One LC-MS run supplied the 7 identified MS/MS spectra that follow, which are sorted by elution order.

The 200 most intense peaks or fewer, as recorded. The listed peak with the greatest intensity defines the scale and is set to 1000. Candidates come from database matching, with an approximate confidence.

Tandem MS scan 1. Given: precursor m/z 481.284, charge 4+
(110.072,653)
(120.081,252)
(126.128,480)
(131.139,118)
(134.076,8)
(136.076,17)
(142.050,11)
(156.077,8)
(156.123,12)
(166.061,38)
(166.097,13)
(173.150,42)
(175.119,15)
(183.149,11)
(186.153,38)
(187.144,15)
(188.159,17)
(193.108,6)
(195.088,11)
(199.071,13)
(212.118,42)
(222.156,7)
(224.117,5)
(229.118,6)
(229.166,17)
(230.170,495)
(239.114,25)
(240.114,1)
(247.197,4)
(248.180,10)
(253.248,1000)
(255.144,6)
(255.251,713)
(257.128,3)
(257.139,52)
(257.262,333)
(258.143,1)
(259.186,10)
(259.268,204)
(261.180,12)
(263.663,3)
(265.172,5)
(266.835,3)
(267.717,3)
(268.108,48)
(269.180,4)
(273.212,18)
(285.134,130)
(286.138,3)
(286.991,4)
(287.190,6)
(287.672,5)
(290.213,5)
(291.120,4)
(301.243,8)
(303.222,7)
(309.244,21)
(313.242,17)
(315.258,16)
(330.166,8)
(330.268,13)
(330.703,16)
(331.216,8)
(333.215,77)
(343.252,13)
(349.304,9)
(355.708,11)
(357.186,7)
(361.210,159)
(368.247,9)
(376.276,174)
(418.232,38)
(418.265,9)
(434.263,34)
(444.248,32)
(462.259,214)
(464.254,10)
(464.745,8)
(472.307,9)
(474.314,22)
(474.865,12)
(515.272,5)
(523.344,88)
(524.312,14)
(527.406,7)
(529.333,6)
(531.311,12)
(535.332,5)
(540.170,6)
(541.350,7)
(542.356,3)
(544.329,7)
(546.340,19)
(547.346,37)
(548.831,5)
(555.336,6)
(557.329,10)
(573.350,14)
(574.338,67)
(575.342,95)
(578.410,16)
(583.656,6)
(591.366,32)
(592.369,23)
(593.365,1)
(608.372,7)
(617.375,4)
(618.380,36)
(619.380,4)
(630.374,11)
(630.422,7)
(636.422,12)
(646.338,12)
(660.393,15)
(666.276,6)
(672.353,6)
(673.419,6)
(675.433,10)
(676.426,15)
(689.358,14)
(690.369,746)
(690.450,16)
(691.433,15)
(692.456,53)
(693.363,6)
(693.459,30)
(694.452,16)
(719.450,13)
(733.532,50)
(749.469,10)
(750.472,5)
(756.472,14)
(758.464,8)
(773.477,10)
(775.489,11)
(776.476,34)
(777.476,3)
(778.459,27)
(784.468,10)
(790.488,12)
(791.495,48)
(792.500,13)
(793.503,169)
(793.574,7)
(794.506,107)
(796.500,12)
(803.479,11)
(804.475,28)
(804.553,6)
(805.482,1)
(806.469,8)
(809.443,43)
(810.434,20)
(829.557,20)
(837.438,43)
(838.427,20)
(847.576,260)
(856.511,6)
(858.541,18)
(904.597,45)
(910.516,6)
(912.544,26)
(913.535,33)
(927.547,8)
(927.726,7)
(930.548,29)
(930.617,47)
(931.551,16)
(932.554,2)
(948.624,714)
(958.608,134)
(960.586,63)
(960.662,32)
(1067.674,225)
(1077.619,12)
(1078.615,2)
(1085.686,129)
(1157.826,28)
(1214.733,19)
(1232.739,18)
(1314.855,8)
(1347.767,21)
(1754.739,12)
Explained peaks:
376.276,y(1)
733.532,y(2)
847.576,y(3)
948.624,y(4)
1085.686,y(5)
1347.767,y(7)
361.210,b(1)
462.259,b(2)
575.342,b(3)
690.369,b(4)
837.438,b(5)
930.617,y(4)-H2O
1067.674,y(5)-H2O
1214.733,y(6)-H2O
608.372,y(6)-NH3++
444.248,b(2)-H2O
557.329,b(3)-H2O
672.353,b(4)-H2O
333.215,a(1)
434.263,a(2)
547.346,a(3)
809.443,a(5)
229.118,internal LD
239.114,internal HT
257.139,internal FH-CO
285.134,internal FH
330.166,internal TLD
472.307,internal NK[TMT6plex]
110.072,imm H
120.081,imm F
230.170,tag ion
126.128,reporter ion
131.139,reporter ion
258.143,internal FH-CO iso1
286.138,internal FH iso1
First choice: [TMT6plex]-MTLDFHTNK[TMT6plex]K[TMT6plex], probability 0.99
Monoisotopic mass: 1921.1064 Da | Explained intensity: 53% | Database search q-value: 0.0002

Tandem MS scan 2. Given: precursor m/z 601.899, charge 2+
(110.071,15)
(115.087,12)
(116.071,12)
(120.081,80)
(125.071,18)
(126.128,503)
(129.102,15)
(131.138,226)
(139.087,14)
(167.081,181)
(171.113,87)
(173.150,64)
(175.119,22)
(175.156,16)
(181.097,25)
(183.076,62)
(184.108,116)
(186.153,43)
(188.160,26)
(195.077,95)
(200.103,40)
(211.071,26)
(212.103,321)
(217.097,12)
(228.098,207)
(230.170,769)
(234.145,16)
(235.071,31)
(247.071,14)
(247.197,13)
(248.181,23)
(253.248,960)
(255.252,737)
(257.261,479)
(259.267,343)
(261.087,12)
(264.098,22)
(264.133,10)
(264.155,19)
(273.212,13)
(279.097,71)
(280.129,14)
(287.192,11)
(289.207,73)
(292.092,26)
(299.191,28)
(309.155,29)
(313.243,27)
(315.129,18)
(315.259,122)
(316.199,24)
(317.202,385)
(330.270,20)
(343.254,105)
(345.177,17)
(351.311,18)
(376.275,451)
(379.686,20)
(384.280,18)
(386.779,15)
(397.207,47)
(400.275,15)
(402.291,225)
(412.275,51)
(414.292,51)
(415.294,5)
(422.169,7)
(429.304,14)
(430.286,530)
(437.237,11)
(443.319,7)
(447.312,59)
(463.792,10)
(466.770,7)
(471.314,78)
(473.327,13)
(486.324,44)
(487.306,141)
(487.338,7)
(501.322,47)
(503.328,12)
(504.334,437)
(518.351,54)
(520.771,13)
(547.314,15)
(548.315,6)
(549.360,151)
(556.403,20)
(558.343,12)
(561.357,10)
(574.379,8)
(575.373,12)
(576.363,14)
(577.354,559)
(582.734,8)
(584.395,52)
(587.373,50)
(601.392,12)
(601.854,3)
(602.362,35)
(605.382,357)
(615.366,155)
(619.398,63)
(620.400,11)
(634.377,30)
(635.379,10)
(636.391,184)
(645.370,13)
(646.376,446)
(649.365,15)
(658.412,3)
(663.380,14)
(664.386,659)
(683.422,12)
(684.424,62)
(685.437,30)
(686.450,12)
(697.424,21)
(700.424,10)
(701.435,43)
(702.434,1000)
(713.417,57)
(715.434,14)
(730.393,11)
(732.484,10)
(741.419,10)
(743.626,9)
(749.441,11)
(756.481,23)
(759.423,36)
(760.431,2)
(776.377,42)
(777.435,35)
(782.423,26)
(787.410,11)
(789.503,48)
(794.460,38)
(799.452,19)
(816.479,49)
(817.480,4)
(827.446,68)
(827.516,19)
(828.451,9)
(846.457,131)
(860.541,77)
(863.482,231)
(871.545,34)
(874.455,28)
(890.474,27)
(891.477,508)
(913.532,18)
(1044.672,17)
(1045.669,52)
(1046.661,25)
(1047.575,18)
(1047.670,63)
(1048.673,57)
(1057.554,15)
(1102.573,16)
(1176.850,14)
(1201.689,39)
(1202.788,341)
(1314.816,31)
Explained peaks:
376.275,y(1)
447.312,y(2)
518.351,y(3)
619.398,y(4)
732.484,y(5)
789.503,y(6)
860.541,y(7)
343.254,b(1)
414.292,b(2)
471.314,b(3)
584.395,b(4)
685.437,b(5)
756.481,b(6)
827.516,b(7)
429.304,y(2)-H2O
430.286,y(2)-NH3
501.322,y(3)-NH3
315.259,a(1)
443.319,a(3)
556.403,a(4)
1202.788,precursor
230.170,tag ion
126.128,reporter ion
131.138,reporter ion
415.294,b(2) iso1
620.400,y(4) iso1
First choice: [TMT6plex]-IAGITAAK[TMT6plex], probability 0.90
Monoisotopic mass: 1201.7800 Da | Explained intensity: 24% | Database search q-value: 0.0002 | Protein's organism: Pisum sativum

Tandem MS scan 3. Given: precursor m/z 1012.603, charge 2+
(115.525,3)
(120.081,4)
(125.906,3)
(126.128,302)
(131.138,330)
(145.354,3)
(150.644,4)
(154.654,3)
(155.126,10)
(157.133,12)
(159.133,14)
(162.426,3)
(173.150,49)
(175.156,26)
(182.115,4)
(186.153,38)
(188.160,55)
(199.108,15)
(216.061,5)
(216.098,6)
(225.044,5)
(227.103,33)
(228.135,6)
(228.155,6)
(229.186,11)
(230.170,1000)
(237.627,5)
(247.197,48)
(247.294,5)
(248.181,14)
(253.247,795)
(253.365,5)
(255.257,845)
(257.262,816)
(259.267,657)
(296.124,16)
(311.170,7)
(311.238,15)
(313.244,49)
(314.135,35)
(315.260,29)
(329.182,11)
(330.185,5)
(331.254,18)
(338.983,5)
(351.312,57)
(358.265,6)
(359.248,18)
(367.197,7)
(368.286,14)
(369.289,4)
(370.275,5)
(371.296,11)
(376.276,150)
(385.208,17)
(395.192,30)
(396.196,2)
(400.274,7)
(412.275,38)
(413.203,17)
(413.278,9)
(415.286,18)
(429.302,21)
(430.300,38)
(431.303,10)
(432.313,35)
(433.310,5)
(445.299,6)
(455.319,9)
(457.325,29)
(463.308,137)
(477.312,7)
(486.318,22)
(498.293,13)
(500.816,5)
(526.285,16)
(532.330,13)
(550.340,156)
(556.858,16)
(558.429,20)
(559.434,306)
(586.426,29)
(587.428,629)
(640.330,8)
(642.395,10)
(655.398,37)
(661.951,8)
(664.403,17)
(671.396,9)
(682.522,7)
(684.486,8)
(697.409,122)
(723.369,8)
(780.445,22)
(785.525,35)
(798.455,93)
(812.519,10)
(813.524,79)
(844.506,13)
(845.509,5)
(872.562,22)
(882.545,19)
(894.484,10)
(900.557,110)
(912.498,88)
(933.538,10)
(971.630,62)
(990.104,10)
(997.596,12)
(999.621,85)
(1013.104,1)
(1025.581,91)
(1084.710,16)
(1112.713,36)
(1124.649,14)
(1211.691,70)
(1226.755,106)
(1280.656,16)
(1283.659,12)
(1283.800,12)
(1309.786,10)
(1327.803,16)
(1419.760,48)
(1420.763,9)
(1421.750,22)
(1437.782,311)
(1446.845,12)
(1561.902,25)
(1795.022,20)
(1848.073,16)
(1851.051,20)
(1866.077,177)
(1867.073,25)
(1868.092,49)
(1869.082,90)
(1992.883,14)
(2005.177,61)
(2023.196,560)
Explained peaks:
376.276,y(1)
463.308,y(2)
550.340,y(3)
697.409,y(4)
798.455,y(5)
912.498,y(6)
1025.581,y(7)
1124.649,y(8)
1211.691,y(9)
1437.782,y(11)
587.428,b(1)
684.486,b(2)
813.524,b(3)
900.557,b(4)
999.621,b(5)
1112.713,b(6)
556.858,b(6)++
1226.755,b(7)
1327.803,b(8)
664.403,b(8)++
1561.902,b(10)
358.265,y(1)-H2O
359.248,y(1)-NH3
445.299,y(2)-H2O
532.330,y(3)-H2O
780.445,y(5)-H2O
894.484,y(6)-H2O
1419.760,y(11)-H2O
882.545,b(4)-H2O
1309.786,b(8)-H2O
655.398,b(8)-H2O++
559.434,a(1)
785.525,a(3)
872.562,a(4)
971.630,a(5)
1084.710,a(6)
296.124,internal PES-H2O
311.170,internal LNT-H2O
314.135,internal PES
329.182,internal LNT
413.203,internal PESV
526.285,internal PESVL
640.330,internal PESVLN
120.081,imm F
230.170,tag ion
126.128,reporter ion
131.138,reporter ion
330.185,internal LNT iso1
1420.763,y(11)-H2O iso1
First choice: [TMT6plex]-K[TMT6plex]PESVLNTFSSK[TMT6plex], probability 0.99
Monoisotopic mass: 2023.1922 Da | Explained intensity: 47% | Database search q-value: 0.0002 | Protein's organism: Pisum sativum

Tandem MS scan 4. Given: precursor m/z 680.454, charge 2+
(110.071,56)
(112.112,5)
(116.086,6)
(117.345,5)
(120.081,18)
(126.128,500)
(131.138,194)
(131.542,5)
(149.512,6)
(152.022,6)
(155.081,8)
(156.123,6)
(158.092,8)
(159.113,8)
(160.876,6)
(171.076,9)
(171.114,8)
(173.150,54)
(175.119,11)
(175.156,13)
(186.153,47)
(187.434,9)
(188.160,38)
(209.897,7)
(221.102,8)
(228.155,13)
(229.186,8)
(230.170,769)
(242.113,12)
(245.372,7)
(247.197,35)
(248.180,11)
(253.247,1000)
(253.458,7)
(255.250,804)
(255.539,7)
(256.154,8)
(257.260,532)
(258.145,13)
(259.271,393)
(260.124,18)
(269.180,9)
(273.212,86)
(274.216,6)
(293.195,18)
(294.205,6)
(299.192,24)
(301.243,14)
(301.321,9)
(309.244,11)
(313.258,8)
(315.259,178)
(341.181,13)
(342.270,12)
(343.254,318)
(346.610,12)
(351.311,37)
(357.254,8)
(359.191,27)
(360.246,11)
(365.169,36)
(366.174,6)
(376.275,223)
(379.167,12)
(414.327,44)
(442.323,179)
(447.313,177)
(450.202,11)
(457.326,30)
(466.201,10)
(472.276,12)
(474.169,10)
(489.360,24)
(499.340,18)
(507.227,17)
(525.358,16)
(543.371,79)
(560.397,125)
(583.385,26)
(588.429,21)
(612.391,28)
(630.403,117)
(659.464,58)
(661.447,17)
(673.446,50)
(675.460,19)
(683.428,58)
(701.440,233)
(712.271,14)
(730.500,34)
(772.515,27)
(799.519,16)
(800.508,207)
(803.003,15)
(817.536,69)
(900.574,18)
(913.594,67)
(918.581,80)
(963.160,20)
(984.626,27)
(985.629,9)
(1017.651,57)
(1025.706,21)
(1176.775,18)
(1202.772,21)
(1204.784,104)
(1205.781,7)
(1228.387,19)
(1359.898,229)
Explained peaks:
376.275,y(1)
447.313,y(2)
560.397,y(3)
659.464,y(4)
730.500,y(5)
817.536,y(6)
918.581,y(7)
1017.651,y(8)
343.254,b(1)
442.323,b(2)
543.371,b(3)
630.403,b(4)
701.440,b(5)
800.508,b(6)
913.594,b(7)
984.626,b(8)
799.519,y(6)-H2O
900.574,y(7)-H2O
525.358,b(3)-H2O
612.391,b(4)-H2O
683.428,b(5)-H2O
315.259,a(1)
414.327,a(2)
673.446,a(5)
772.515,a(6)
1359.898,precursor
242.113,internal TSA-H2O
258.145,internal SAV
260.124,internal TSA
359.191,internal VTSA
230.170,tag ion
126.128,reporter ion
131.138,reporter ion
985.629,b(8) iso1
First choice: [TMT6plex]-LVTSAVIAK[TMT6plex], probability 0.99
Monoisotopic mass: 1358.8903 Da | Explained intensity: 52% | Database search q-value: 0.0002

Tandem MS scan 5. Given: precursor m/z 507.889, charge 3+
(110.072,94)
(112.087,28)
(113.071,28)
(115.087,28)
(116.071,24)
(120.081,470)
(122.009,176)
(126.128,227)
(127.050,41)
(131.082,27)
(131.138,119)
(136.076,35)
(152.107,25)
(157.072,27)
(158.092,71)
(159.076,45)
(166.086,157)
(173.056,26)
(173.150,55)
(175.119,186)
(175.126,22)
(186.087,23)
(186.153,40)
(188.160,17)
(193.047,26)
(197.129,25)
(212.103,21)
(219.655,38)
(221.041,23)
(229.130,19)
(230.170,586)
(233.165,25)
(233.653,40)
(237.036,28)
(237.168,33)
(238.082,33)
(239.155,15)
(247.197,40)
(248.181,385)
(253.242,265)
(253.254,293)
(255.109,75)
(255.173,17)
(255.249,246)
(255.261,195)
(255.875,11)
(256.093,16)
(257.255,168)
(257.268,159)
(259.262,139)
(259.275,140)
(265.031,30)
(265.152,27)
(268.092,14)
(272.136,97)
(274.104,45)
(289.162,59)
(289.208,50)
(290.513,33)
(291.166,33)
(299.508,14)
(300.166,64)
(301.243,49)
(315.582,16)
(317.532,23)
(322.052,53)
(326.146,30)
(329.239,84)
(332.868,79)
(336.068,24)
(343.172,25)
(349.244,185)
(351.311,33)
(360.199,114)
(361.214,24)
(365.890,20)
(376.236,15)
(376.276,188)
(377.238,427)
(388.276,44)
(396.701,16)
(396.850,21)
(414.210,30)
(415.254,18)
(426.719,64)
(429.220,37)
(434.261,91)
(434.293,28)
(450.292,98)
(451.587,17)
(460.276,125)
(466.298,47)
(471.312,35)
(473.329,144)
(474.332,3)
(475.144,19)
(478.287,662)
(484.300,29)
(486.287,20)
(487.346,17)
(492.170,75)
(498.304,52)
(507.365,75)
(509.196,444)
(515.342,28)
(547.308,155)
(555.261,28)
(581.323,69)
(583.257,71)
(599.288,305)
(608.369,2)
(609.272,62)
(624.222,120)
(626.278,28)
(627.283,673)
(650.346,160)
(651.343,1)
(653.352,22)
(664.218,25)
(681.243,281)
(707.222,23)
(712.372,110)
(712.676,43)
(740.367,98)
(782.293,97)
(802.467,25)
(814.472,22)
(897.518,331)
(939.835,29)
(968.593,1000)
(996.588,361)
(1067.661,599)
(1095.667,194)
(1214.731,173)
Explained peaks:
175.119,y(1)
289.162,y(2)
360.199,y(3)
624.222,y(5)
681.243,y(6)
782.293,y(7)
377.238,b(1)
478.287,b(2)
627.283,b(3)
740.367,b(4)
158.092,y(1)-NH3
272.136,y(2)-NH3
343.172,y(3)-NH3
492.170,y(4)-NH3
664.218,y(6)-NH3
460.276,b(2)-H2O
609.272,b(3)-H2O
349.244,a(1)
450.292,a(2)
599.288,a(3)
712.372,a(4)
256.093,internal TGD-H2O
274.104,internal TGD
322.052,internal GDC[+45.9877]
336.068,internal DC[+45.9877]A
112.087,imm R-NH3
120.081,imm F
230.170,tag ion
126.128,reporter ion
131.138,reporter ion
First choice: [+229.1629]-FTC[+45.9877]LTGDC[+45.9877]ANR, probability 0.90
Protein's organism: Pisum sativum

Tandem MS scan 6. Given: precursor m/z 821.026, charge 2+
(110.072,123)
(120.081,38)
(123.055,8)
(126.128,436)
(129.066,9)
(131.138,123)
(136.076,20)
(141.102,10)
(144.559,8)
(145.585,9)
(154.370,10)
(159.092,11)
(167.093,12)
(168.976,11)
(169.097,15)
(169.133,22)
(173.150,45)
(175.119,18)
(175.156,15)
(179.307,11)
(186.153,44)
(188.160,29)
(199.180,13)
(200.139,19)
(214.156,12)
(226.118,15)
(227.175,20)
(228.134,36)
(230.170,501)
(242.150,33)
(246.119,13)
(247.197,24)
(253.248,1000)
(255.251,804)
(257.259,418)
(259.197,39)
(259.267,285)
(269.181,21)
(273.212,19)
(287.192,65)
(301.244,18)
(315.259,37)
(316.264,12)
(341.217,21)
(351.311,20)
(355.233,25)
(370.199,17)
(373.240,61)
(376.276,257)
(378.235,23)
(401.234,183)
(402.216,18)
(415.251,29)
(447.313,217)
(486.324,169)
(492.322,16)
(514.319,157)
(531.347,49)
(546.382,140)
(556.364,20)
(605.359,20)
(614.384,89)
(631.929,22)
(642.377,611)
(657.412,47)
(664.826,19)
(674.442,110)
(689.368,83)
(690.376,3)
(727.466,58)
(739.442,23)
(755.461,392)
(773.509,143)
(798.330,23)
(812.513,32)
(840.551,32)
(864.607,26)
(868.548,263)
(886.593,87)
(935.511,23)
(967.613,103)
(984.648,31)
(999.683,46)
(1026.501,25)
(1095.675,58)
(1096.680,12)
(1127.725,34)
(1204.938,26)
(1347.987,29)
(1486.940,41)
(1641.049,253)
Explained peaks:
376.276,y(1)
447.313,y(2)
546.382,y(3)
674.442,y(4)
773.509,y(5)
886.593,y(6)
999.683,y(7)
1127.725,y(8)
287.192,b(1)
401.234,b(2)
514.319,b(3)
642.377,b(4)
755.461,b(5)
868.548,b(6)
967.613,b(7)
1095.675,b(8)
657.412,y(4)-NH3
259.197,a(1)
373.240,a(2)
486.324,a(3)
614.384,a(4)
727.466,a(5)
840.551,a(6)
812.513,precursor-NH3++
1641.049,precursor
199.180,internal II-CO
200.139,internal NL-CO
214.156,internal LQ-CO
227.175,internal II
228.134,internal NL
242.150,internal LQ
341.217,internal IVQ
355.233,internal LQI
230.170,tag ion
126.128,reporter ion
131.138,reporter ion
1096.680,b(8) iso1
First choice: [TMT6plex]-GNLQIIVQVAK[TMT6plex], probability 0.99
Monoisotopic mass: 1640.0391 Da | Explained intensity: 57% | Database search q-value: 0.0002

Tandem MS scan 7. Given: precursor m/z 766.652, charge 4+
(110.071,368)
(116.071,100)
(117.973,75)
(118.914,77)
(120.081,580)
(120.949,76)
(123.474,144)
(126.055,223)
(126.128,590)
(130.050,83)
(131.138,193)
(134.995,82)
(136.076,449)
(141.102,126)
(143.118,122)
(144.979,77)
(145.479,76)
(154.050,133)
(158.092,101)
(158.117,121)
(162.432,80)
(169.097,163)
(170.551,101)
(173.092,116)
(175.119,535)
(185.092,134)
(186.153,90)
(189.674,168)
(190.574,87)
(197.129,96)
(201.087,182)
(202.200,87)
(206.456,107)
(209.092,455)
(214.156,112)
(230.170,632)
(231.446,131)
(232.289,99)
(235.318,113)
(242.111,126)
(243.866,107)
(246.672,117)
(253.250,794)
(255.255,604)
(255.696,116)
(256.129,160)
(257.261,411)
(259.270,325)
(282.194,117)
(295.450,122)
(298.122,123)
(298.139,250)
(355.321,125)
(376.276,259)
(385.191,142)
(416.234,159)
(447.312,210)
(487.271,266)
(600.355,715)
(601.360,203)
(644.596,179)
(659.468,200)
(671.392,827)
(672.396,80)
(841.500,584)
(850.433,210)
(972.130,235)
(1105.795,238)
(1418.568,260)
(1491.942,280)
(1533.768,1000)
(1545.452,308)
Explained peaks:
376.276,y(1)
447.312,y(2)
659.468,y(4)
416.234,b(2)
487.271,b(3)
600.355,b(4)
671.392,b(5)
841.500,b(7)
110.071,imm H
230.170,tag ion
126.128,reporter ion
131.138,reporter ion
601.360,b(4) iso1
672.396,b(5) iso1
First choice: [+229.1629]-GEAIALGIAEMTTAVMASC[+45.9877]DHGIVAK[+229.1629], probability 0.90
Protein's organism: Pisum sativum

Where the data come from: Sample: Lathyrus oleraceus subsp. oleraceus. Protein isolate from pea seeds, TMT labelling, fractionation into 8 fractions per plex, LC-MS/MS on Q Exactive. Sample conditions: material: seed protein isolate. Digest: trypsin. Run on Q Exactive.